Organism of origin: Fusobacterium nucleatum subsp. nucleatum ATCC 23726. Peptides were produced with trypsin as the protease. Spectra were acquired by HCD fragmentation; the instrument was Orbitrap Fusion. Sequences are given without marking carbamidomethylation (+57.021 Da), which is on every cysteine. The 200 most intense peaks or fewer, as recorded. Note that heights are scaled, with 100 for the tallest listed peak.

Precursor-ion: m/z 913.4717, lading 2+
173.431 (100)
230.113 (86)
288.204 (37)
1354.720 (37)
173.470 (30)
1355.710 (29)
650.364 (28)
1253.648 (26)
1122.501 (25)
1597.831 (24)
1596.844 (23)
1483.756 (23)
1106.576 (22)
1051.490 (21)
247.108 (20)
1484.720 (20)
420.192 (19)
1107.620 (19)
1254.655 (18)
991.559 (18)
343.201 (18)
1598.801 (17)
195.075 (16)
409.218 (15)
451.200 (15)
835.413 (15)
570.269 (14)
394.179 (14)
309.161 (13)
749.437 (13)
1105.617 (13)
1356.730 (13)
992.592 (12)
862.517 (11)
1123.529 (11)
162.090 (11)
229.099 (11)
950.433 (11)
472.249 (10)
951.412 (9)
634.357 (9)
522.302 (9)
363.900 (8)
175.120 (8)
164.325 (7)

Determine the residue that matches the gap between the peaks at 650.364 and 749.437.
Gap of 99.073 observed, consistent with residue mass 99.068 for valine (V).

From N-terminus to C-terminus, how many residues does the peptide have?
Number of residues: 15.

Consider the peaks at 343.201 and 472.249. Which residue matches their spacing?
The interval measures 129.048 and matches glutamate (E), residue mass 129.043.

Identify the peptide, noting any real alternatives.
TQLETFN(deam)ELVQLSRF
Assignment confidence: near certain
Alternatives: none found

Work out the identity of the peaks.
230.11 is b2, 343.20 is b3, 409.22 is y3, 472.25 is b4, 522.30 is y4, 650.36 is y5, 749.44 is y6, 862.52 is y7, 991.56 is y8, 1106.58 is y9, 1253.65 is y10, 1254.66 is y10 M+1, 1354.72 is y11, 1483.76 is y12, 1596.84 is y13

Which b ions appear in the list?
b2, b3 and b4.

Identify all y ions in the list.
y3, y4, y5, y6, y7, y8, y9, y10, y11, y12 and y13.

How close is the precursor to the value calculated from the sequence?
With a calculated m/z of 913.4702, the error comes to +1.7 ppm.